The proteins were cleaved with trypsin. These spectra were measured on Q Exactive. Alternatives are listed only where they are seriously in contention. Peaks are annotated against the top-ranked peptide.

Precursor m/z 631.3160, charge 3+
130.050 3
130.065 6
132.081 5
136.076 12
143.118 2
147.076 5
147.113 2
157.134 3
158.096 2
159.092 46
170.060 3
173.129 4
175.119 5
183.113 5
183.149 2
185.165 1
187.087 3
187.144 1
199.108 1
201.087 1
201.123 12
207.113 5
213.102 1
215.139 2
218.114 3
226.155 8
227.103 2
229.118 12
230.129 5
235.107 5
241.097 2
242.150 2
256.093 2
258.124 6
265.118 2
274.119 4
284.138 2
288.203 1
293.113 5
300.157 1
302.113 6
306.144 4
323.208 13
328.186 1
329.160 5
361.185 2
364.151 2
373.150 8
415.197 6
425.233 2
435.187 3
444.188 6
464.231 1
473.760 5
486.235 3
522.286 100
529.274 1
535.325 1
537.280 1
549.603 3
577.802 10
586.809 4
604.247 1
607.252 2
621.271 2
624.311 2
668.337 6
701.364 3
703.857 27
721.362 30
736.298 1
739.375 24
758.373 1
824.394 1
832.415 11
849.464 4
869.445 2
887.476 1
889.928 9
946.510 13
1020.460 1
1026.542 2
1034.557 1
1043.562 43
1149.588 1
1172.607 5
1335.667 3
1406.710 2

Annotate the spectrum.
[(175.119, "y1"), (537.280, "y5"), (624.311, "y6"), (721.362, "y7"), (361.185, "y7 2+"), (849.464, "y8"), (425.233, "y8 2+"), (946.510, "y9"), (473.760, "y9 2+"), (1043.562, "y10"), (522.286, "y10 2+"), (1172.607, "y11"), (586.809, "y11 2+"), (1335.667, "y12"), (668.337, "y12 2+"), (1406.710, "y13"), (703.857, "y13 2+"), (739.375, "y14 2+"), (832.415, "y15 2+"), (889.928, "y16 2+"), (229.118, "b2"), (415.197, "b3"), (486.235, "b4"), (1026.542, "y10-NH3"), (577.802, "y11-H2O 2+"), (201.123, "a2"), (199.108, "int EP-CO"), (207.113, "int AY-CO"), (226.155, "int PK"), (227.103, "int EP"), (230.129, "int WA-CO"), (235.107, "int AY"), (258.124, "int WA"), (265.118, "int YE-CO"), (274.119, "int DW-CO"), (293.113, "int YE"), (302.113, "int DW"), (306.144, "int AAY"), (323.208, "int PPK"), (329.160, "int WAA"), (364.151, "int AYE"), (373.150, "int DWA"), (435.187, "int AAYE"), (444.188, "int DWAA"), (136.076, "Y immonium"), (159.092, "W immonium")]

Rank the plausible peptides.
IDWAAYEPPKPSFSGAR - 99%

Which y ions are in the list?
y1, y5, y6, y7, y8, y9, y10, y11, y12, y13, y14, y15 and y16.

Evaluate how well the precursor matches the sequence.
The m/z calculates to 631.3161, so the error is -0.1 ppm.

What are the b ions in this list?
b2, b3 and b4.